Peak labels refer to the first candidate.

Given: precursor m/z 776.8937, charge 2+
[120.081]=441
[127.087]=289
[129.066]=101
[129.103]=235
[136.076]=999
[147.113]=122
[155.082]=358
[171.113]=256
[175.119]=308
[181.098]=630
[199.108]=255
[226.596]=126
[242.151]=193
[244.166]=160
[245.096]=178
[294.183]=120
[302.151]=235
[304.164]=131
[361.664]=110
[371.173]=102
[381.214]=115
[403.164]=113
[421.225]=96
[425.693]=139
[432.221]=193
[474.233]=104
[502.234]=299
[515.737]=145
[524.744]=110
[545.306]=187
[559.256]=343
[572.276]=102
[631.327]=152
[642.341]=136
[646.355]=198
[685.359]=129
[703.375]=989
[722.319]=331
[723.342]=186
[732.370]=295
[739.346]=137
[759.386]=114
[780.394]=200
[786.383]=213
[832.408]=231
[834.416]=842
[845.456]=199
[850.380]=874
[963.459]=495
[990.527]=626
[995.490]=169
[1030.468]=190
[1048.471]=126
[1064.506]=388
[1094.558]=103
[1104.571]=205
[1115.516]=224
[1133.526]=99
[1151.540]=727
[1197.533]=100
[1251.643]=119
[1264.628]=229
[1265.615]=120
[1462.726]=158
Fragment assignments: 147.113 -> y1 +K, 780.394 -> y7, 990.527 -> y9 +PL, 1104.571 -> y10 +N, 1251.643 -> y11 +F, 155.082 -> b2 +GP, 302.151 -> b3 +F, 129.103 -> y1-H2O, 127.087 -> a2, 120.081 -> Imm-F
ID: GPFFNPLGFGKDEK
Reliability: 85%
Close rivals: another sequence or form (15%)
Modified residues: none
Molecular formula: C74H105N17O20
Calculated monoisotopic mass: 1551.7722 Da
Intensity explained: 17%
Observed mass: 1551.773 Da
Specificity: one end was not made by the enzyme

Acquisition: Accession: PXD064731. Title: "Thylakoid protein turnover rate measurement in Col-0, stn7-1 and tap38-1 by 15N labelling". Sample source (organism): Arabidopsis thaliana. Experimental condition: strain: Col-0; genotype: wild type; treatment: 15N metabolic labelling. Digestion was done with trypsin. Acquisition: HCD on Orbitrap Exploris 240.